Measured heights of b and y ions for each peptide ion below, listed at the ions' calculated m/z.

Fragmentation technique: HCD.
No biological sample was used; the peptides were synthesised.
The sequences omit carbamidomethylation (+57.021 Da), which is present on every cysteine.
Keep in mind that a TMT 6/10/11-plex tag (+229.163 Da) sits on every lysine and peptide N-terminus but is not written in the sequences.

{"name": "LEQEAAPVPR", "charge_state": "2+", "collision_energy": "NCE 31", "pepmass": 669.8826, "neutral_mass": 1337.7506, "peakList": {"1067.593": [85, "b8"], "996.511": [65, "y9"], "968.525": [12, "b7"], "871.472": [100, "b6"], "867.468": [53, "y8"], "800.435": [35, "b5"], "739.410": [18, "y7"], "729.398": [56, "b4"], "610.367": [68, "y6"], "600.355": [21, "b3"], "539.330": [18, "y5"], "472.297": [47, "b2"], "468.293": [32, "y4"], "343.254": [38, "b1"], "272.172": [29, "y2"], "175.119": [21, "y1"]}}

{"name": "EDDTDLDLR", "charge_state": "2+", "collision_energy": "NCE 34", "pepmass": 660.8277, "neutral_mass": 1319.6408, "peakList": {"1146.536": [3, "b8"], "1033.452": [49, "b7"], "962.443": [2, "y8"], "918.425": [3, "b6"], "847.416": [3, "y7"], "805.341": [20, "b5"], "732.389": [6, "y6"], "690.314": [2, "b4"], "589.267": [12, "b3"], "516.314": [12, "y4"], "474.240": [7, "b2"], "403.230": [1, "y3"], "359.213": [4, "b1"], "288.203": [100, "y2"], "175.119": [10, "y1"]}}

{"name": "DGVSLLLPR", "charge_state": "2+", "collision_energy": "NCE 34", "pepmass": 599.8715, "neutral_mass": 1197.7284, "peakList": {"927.571": [50, "b7"], "854.546": [50, "y8"], "814.487": [100, "b6"], "701.403": [75, "b5"], "588.319": [25, "b4"], "345.197": [50, "b1"], "272.172": [50, "y2"], "175.119": [25, "y1"]}}

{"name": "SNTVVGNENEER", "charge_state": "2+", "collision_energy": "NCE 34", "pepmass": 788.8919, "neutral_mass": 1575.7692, "peakList": {"1402.665": [14, "b11"], "1273.622": [16, "b10"], "1260.582": [14, "y11"], "1146.539": [12, "y10"], "1144.580": [7, "b9"], "1045.491": [15, "y9"], "1030.537": [19, "b8"], "946.422": [33, "y8"], "901.494": [12, "b7"], "847.354": [39, "y7"], "790.333": [6, "y6"], "787.451": [16, "b6"], "730.430": [69, "b5"], "676.290": [7, "y5"], "631.361": [85, "b4"], "547.247": [43, "y4"], "532.293": [52, "b3"], "433.204": [6, "y3"], "431.245": [30, "b2"], "317.202": [39, "b1"], "304.162": [100, "y2"], "175.119": [96, "y1"]}}

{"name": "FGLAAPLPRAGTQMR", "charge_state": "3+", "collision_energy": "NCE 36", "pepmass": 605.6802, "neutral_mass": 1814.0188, "peakList": {"1126.615": [2, "y10"], "916.478": [2, "y8"], "820.961": [12, "b14++"], "786.471": [3, "b6"], "755.441": [21, "b13++"], "719.901": [31, "y14++"], "691.411": [12, "b12++"], "689.418": [100, "b5"], "663.324": [24, "y6"], "640.887": [2, "b11++"], "634.848": [11, "y12++"], "618.381": [78, "b4"], "599.330": [11, "y11++"], "592.287": [11, "y5"], "576.858": [9, "b9++"], "563.811": [13, "y10++"], "547.344": [38, "b3"], "535.266": [3, "y4"], "515.285": [2, "y9++"], "458.743": [15, "y8++"], "434.260": [18, "b2"], "377.239": [18, "b1"], "306.159": [5, "y2"], "175.119": [75, "y1"]}}

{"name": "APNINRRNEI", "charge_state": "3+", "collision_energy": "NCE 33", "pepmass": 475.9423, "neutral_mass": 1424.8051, "peakList": {"739.430": [2, "b5"], "563.310": [20, "y9++"], "531.289": [7, "y4"], "526.320": [6, "b7++"], "512.303": [100, "b3"], "457.762": [4, "y7++"], "448.269": [7, "b6++"], "401.220": [3, "y6++"], "398.260": [4, "b2"], "344.198": [4, "y5++"], "301.207": [51, "b1"], "132.102": [11, "y1"]}}

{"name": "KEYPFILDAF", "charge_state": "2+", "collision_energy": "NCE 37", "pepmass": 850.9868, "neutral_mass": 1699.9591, "peakList": {"1464.850": [2, "b8"], "1236.739": [5, "b6"], "1123.655": [11, "b5"], "976.587": [1, "b4"], "879.534": [11, "b3"], "768.447": [4, "b9++"], "732.929": [69, "b8++"], "716.471": [10, "b2"], "675.415": [13, "b7++"], "618.873": [48, "b6++"], "587.428": [5, "b1"], "562.331": [100, "b5++"], "237.123": [4, "y2"], "166.086": [6, "y1"]}}

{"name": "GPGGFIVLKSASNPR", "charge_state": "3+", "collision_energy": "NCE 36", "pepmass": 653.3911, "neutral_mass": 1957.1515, "peakList": {"1313.810": [6, "y10"], "1200.726": [18, "y9"], "1101.658": [31, "y8"], "988.574": [27, "y7"], "970.592": [14, "b8"], "892.527": [33, "b14++"], "857.508": [39, "b7"], "844.001": [78, "b13++"], "836.491": [75, "y14++"], "787.964": [10, "y13++"], "786.979": [31, "b12++"], "759.454": [22, "y12++"], "758.440": [67, "b6"], "743.463": [20, "b11++"], "730.943": [10, "y11++"], "707.945": [31, "b10++"], "664.429": [55, "b9++"], "657.409": [18, "y10++"], "645.356": [100, "b5"], "631.316": [57, "y6"], "600.867": [29, "y9++"], "551.333": [31, "y8++"], "544.284": [18, "y5"], "498.287": [37, "b4"], "494.790": [18, "y7++"], "473.247": [16, "y4"], "441.266": [8, "b3"], "386.215": [8, "y3"], "384.244": [4, "b2"], "287.192": [63, "b1"], "272.172": [57, "y2"], "175.119": [31, "y1"]}}

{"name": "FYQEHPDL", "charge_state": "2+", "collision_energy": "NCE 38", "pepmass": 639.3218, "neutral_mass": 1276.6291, "peakList": {"934.462": [19, "b5"], "797.403": [100, "b4"], "668.361": [55, "b3"], "573.775": [11, "b7++"], "540.302": [31, "b2"], "516.261": [2, "b6++"], "481.241": [2, "y4"], "467.735": [17, "b5++"], "377.239": [26, "b1"], "344.182": [45, "y3"], "247.129": [15, "y2"], "132.102": [2, "y1"]}}

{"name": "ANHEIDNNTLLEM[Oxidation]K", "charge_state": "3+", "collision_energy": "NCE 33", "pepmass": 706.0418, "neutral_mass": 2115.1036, "peakList": {"1137.549": [7, "b8"], "1023.506": [14, "b7"], "979.570": [11, "y6"], "909.463": [28, "b6"], "878.522": [30, "y5"], "794.436": [37, "b5"], "765.438": [93, "y4"], "681.352": [54, "b4"], "676.344": [19, "b10++"], "652.354": [100, "y3"], "619.802": [79, "b9++"], "569.278": [86, "b8++"], "552.309": [32, "b3"], "523.311": [60, "y2"], "512.256": [53, "b7++"], "455.235": [60, "b6++"], "415.250": [18, "b2"], "397.722": [32, "b5++"], "383.223": [9, "y4++"], "376.276": [63, "y1"], "341.180": [98, "b4++"], "326.681": [7, "y3++"], "301.207": [4, "b1"], "276.658": [28, "b3++"]}}

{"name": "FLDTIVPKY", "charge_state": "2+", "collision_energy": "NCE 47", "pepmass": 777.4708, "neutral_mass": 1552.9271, "peakList": {"918.550": [5, "b6"], "819.481": [17, "b5"], "735.460": [7, "y4"], "706.397": [59, "b4"], "636.392": [57, "y3"], "605.350": [100, "b3"], "539.339": [12, "y2"], "490.323": [15, "b2"], "377.239": [38, "b1"]}}

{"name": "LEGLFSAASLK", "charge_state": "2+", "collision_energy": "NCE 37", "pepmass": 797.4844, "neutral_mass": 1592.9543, "peakList": {"1251.715": [43, "y10"], "1218.693": [13, "b10"], "1122.672": [49, "y9"], "1105.609": [37, "b9"], "1065.651": [15, "y8"], "1018.577": [49, "b8"], "952.567": [66, "y7"], "947.540": [43, "b7"], "876.503": [46, "b6"], "805.498": [68, "y6"], "789.471": [60, "b5"], "718.466": [41, "y5"], "647.429": [54, "y4"], "642.402": [84, "b4"], "576.392": [69, "y3"], "529.318": [67, "b3"], "489.360": [43, "y2"], "472.297": [87, "b2"], "376.276": [100, "y1"], "343.254": [71, "b1"]}}